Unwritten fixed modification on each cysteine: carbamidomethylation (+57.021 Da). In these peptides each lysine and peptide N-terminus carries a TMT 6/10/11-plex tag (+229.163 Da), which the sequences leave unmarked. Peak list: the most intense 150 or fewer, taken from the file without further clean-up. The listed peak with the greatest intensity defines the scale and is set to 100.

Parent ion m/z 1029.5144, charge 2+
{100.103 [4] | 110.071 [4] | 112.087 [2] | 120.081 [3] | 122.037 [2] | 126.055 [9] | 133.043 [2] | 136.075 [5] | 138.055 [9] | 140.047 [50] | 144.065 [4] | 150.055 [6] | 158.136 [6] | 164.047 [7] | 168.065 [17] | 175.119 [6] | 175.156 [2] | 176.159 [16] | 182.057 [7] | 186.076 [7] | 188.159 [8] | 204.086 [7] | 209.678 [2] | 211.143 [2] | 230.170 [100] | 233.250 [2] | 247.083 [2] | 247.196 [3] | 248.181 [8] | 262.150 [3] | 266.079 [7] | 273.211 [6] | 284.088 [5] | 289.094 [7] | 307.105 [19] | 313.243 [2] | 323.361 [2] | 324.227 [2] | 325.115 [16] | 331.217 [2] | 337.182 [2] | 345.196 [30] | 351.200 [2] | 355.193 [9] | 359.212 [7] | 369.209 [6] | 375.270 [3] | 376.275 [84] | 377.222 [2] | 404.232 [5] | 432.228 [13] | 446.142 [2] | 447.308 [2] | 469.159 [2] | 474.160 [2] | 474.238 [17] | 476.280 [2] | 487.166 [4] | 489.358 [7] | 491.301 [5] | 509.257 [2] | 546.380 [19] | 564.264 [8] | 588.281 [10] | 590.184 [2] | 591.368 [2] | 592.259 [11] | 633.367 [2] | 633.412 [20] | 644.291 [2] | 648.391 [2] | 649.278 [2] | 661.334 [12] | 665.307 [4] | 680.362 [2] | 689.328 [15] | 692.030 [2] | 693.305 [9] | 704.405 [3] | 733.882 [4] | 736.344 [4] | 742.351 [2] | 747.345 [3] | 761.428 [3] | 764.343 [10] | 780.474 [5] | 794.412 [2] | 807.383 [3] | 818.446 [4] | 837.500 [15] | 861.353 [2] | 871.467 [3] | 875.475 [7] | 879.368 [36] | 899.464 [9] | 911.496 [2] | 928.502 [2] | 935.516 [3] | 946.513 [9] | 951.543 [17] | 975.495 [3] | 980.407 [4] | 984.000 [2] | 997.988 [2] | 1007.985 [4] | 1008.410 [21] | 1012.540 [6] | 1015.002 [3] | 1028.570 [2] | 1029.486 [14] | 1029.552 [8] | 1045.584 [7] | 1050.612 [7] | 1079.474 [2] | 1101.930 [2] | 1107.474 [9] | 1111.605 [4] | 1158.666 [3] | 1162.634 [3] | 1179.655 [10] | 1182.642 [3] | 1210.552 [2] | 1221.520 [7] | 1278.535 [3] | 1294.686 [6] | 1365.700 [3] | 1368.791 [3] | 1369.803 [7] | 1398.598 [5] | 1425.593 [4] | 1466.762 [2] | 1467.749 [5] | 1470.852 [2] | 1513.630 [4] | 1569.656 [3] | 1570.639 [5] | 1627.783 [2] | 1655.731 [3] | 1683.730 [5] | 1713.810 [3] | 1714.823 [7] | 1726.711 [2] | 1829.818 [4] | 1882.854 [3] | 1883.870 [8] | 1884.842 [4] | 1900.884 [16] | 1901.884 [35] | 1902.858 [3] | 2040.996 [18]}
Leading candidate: DSCTADEVNGFSGLK [very high]
Molecular formula: C81[13C]8H142N20[15N]2O31S
Calculated monoisotopic mass: 2057.0141 Da
Precursor mass error: +0.1 ppm
Bond coverage: 14 of 14
Organism: Nematostella vectensis
Order taken from the database: none
Explained peaks: 376.275 [y1] | 489.358 [y2] | 546.380 [y3] | 633.412 [y4] | 780.474 [y5] | 837.500 [y6] | 951.543 [y7] | 476.280 [y7++] | 1050.612 [y8] | 1179.655 [y9] | 1294.686 [y10] | 1466.762 [y12] | 733.882 [y12++] | 345.196 [b1] | 432.228 [b2] | 592.259 [b3] | 693.305 [b4] | 764.343 [b5] | 879.368 [b6] | 1008.410 [b7] | 1107.474 [b8] | 1221.520 [b9] | 1278.535 [b10] | 1569.656 [b13] | 1162.634 [y9-NH3] | 861.353 [b6-H2O] | 404.232 [a2] | 564.264 [a3] | 665.307 [a4] | 736.344 [a5] | 120.081 [imm F] | 133.043 [imm C(cam)] | 230.170 [whole tag]

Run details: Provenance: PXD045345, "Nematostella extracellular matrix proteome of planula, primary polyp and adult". Sample source (organism): Nematostella vectensis. Conditions of this sample: material: decellularized mesoglea (extracellular matrix). Proteolysis: trypsin. Measured on Q Exactive.